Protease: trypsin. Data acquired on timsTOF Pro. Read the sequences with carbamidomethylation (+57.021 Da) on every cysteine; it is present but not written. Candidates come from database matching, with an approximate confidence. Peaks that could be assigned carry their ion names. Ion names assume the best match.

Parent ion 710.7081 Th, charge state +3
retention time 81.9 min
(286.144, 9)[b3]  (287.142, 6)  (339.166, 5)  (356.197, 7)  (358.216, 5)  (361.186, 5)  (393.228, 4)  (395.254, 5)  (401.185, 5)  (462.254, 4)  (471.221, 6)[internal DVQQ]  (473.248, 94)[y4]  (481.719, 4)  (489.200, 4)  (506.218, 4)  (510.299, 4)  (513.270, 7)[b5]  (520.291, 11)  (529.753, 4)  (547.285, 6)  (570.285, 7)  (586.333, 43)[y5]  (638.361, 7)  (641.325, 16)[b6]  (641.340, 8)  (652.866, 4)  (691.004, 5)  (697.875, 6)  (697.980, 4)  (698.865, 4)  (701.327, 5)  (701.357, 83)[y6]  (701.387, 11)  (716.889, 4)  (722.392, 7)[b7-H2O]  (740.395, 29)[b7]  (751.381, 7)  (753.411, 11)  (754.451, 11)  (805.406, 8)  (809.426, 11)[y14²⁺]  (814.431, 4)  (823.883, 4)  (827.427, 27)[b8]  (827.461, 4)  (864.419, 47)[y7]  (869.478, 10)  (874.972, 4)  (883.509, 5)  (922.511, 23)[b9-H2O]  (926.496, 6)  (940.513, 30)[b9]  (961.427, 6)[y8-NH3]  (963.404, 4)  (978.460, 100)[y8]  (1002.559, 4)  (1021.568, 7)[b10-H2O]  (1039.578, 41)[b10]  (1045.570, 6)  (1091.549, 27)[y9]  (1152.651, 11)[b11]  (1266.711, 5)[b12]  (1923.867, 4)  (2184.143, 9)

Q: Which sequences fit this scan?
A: GIDVQQVSLVINYDLPNSR
Probability: 99%
Runners-up: nothing close

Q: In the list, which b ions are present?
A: b3, b5, b6, b7, b8, b9, b10, b11 and b12.